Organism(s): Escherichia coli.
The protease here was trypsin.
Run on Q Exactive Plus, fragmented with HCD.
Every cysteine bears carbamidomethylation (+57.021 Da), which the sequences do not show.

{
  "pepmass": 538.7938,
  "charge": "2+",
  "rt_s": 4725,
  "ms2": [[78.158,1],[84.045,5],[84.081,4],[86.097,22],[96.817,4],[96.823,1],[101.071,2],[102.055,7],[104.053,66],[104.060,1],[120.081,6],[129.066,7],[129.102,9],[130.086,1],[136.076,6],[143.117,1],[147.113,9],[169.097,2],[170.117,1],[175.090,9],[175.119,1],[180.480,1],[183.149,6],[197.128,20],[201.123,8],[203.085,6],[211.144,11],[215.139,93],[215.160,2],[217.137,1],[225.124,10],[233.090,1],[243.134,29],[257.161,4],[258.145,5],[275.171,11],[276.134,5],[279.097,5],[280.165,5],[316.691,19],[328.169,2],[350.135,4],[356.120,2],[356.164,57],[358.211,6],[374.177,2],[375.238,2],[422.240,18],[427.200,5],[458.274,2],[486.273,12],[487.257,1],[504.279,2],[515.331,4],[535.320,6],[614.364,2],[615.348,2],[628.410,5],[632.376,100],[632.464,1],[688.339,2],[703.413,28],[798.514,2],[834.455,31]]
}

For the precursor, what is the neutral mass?
In daltons, 1075.573, from (m/z − 1.00728) × 2.

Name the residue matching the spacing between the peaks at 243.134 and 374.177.
They sit 131.043 apart, and that matches methionine (M) (residue mass 131.040).

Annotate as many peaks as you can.
y(1)+ = 147.113, y(2)+ = 275.171, y(3)+ = 422.240, y(4)+ = 535.320, y(5)+ = 632.376, y(5)++ = 316.691, y(6)+ = 703.413, y(7)+ = 834.455, b(2)+ = 243.134, b(3)+ = 374.177, y(1)-H2O+ = 129.102, y(1)-NH3+ = 130.086, y(2)-H2O+ = 257.161, y(2)-NH3+ = 258.145, y(5)-NH3+ = 615.348, b(2)-H2O+ = 225.124, b(3)-H2O+ = 356.164, b(4)-H2O+ = 427.200, a(1)+ = 102.055, a(2)+ = 215.139, int. AP = 169.097, int. MA-CO = 175.090, int. PL-CO = 183.149, int. MA = 203.085, int. PL = 211.144, int. FQ = 276.134, int. PLF = 358.211, int. PLFQ = 486.273, imm. E-H2O = 84.045, imm. K-NH3 = 84.081, imm. L/I = 86.097, imm. Q = 101.071, imm. M = 104.053, imm. F = 120.081

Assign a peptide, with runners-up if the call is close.
- EIMAPLFQK (confident, 99%)

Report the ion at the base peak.
Identity of m/z 632.376: y(5)+ - the last 5 residues (PLFQK), charge 1+.